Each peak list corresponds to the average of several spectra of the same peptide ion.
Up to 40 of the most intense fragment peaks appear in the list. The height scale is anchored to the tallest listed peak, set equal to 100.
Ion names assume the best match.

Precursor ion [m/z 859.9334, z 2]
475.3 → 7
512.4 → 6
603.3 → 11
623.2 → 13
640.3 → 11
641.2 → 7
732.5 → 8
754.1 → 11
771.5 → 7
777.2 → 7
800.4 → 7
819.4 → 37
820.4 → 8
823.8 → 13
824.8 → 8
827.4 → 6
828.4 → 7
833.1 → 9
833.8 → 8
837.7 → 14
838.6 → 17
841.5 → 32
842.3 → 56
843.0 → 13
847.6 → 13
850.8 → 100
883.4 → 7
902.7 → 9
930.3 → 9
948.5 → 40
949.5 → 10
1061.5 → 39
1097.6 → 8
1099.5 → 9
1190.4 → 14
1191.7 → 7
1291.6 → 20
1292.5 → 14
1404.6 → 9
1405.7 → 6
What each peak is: 475.3 -> y4, 603.3 -> y5 +Q, 732.5 -> y6 +E, 819.4 -> y7 +S, 948.5 -> y8 +E, 1061.5 -> y9 +I, 1190.4 -> y10 +E, 1291.6 -> y11 +T, 1404.6 -> y12 +L, 771.5 -> b6, 512.4 -> b4-NH3, 640.3 -> b5-H2O, 883.4 -> b7-NH3, 1099.5 -> b9-NH3, 850.8 -> p-H2O++, 820.4 -> y7 iso1, 949.5 -> y8 iso1, 1292.5 -> y11 iso1, 1405.7 -> y12 iso1
Putative IDs:
  QWLTEIESEQTNIK: secure, 99%
Elemental formula: C75H119N19O27 | Matched intensity: 57% | Bonds covered: 9 of 13 | From protein: MIP18 family protein C144.16 (SPAC144.16, Q9UTL0) | Position in protein: 35-48 | Organism: Schizosaccharomyces pombe | Residues whose order the peaks leave open: Q1-W2, T11-K14

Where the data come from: Derived from Schizosaccharomyces pombe. MS2 fragmentation method: CID. Expect fragment mass errors of up to 0.5 m/z.